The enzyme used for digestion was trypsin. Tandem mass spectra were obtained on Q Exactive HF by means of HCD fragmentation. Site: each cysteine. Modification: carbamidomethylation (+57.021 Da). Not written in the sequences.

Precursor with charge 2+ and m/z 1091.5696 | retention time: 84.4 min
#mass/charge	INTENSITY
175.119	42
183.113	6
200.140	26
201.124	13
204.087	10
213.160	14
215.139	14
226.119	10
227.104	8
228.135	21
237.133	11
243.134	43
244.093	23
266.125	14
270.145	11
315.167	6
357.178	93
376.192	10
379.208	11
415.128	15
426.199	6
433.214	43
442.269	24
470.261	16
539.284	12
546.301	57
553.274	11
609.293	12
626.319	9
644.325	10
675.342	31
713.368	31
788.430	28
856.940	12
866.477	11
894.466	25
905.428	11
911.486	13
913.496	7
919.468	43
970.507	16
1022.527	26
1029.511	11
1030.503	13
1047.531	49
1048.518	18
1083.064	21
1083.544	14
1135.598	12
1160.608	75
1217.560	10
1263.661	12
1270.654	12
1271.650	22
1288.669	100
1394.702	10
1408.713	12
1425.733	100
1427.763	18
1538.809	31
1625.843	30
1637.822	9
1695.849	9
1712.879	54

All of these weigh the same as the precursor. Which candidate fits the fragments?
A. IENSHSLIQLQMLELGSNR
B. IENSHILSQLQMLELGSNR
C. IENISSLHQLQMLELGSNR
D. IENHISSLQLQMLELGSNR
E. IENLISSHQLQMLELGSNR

Answer: C (IENISSLHQLQMLELGSNR). Matched b and y ions stand at 19 for A, 19 for B, 27 for C, 19 for D and 24 for E.

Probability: 99%
Matched peaks:
y1	175.12
int(IS-H2O)	183.11
int(NI-CO)	200.14
int(IS)	201.12
a2	215.14
int(NI)	228.14
b2	243.13
int(EN)	244.09
int(HQ)	266.13
int(NIS)	315.17
b3	357.18
y3	376.19
int(LHQ)	379.21
y4	433.21
a4	442.27
b4	470.26
b5-H2O	539.28
y5	546.30
b6-H2O	626.32
b6	644.33
y6	675.34
y12++	713.37
y7	788.43
y15++	856.94
a8	866.48
b8	894.47
y16++	913.50
y8	919.47
y17++	970.51
b9	1022.53
y9-H2O	1029.51
y9-NH3	1030.50
y9	1047.53
precursor-NH3++	1083.06
b10	1135.60
y10	1160.61
b11	1263.66
y11-H2O	1270.65
y11-NH3	1271.65
y11	1288.67
b12	1394.70
y12-NH3	1408.71
y12	1425.73
y13	1538.81
y14	1625.84
y15-NH3	1695.85
y15	1712.88